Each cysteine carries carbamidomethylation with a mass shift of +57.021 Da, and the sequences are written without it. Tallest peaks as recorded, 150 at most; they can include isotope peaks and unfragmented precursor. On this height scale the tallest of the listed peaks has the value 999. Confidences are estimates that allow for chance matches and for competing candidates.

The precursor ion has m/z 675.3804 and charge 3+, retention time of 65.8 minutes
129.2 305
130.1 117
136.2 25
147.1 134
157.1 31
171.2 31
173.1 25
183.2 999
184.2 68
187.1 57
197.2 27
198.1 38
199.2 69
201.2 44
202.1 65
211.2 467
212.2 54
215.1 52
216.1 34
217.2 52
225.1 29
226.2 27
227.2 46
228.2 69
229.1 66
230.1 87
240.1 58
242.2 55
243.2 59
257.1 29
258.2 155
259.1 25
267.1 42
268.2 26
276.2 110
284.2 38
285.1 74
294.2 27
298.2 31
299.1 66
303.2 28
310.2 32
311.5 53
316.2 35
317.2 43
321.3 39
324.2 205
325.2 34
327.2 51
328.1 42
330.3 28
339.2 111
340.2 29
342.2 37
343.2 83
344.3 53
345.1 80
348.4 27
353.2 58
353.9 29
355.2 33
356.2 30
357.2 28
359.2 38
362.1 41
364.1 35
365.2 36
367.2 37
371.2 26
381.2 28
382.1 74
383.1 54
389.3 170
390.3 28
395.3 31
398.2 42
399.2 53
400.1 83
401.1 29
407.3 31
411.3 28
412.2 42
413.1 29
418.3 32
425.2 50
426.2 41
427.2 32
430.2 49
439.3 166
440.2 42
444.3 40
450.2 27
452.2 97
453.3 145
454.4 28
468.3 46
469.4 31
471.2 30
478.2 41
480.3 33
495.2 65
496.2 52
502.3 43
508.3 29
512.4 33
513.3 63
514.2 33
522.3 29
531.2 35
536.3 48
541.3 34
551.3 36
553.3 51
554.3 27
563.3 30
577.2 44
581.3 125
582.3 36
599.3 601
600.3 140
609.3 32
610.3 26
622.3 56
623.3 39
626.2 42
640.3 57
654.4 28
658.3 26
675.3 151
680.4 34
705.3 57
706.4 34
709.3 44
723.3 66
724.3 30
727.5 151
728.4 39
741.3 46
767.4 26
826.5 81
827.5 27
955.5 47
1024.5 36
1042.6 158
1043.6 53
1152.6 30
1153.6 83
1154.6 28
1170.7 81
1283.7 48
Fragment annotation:
  183.2 a2
  599.3 y5
  211.2 b2
  129.2 y1-H2O
  324.2 b3
  389.3 y3
  439.3 b4
  1042.6 y9
  258.2 y2-H2O
  727.5 y6
  600.3 y5 iso1
  147.1 y1
  581.3 y5-H2O
  276.2 y2
  826.5 y7
  1170.7 y10
  640.3 b6
  1043.6 y9 iso1
  553.3 b5
  1283.7 y11
  955.5 y8
  741.3 b7
  502.3 y4
  440.2 b4 iso1
  728.4 y6 iso1
  390.3 y3 iso1
  827.5 y7 iso1
Candidate sequences:
#1 PILDNSTLQSEVKPILEK, secure
PTMs: none; Chemical formula: C90H154N22O30; Precursor mass error: -0.4 ppm; Explained intensity: 45%; Backbone bonds with an ion: 16 of 17; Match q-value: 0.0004; Species: Homo sapiens; Measured neutral mass: 2023.119 Da

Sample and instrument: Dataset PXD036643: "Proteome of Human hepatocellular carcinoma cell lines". Sampled organism(s): Homo sapiens. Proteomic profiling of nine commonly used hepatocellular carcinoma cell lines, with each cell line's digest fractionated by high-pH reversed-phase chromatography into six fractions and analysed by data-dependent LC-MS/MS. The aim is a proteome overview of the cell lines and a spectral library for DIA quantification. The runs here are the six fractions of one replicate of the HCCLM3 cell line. Sample conditions: run type: fraction series; strain: HCCLM3; material: cultured cells; health: hepatocellular carcinoma; medium: DMEM with 10% fetal bovine serum; extract: whole-cell lysate tryptic peptides, high-pH reversed-phase fractionated; fraction: 5. Peptides were produced with trypsin as the protease. How were the spectra acquired? On Q Exactive HF, using HCD. Low-resolution MS/MS; allow 0.5 m/z on fragment masses.